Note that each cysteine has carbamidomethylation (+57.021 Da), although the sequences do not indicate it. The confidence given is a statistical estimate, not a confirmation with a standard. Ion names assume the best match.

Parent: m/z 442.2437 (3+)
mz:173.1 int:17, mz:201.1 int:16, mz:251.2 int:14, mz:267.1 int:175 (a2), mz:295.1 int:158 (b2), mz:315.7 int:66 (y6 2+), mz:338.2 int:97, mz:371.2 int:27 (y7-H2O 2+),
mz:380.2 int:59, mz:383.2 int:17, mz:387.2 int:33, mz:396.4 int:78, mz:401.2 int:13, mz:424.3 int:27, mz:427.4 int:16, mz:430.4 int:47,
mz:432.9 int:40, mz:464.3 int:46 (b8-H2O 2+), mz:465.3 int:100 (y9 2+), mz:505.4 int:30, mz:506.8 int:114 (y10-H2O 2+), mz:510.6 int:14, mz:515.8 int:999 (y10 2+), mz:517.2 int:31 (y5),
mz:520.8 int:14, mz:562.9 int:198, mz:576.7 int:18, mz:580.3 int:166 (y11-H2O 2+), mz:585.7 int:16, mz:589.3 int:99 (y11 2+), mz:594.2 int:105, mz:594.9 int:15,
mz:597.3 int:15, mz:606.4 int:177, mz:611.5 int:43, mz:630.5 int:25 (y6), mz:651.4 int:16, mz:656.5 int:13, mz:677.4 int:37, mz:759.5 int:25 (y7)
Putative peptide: FFTGIEIHPGAK(+8)
Probability: 99%
Other possibilities: n/a
Calculated monoisotopic mass: 1323.7067 Da | Intensity explained: 63% | Bonds covered: 6 of 11 | Taxon: Staphylococcus aureus | Neutral mass: 1323.709 Da | Order not shown by the fragments: G4-I5, H8-K12

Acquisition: Origin (species): Staphylococcus aureus subsp. aureus str. Newman. Cleavage enzyme: trypsin. The technique used to fragment the peptides was CID. Low-resolution MS/MS; allow 0.5 m/z on fragment masses.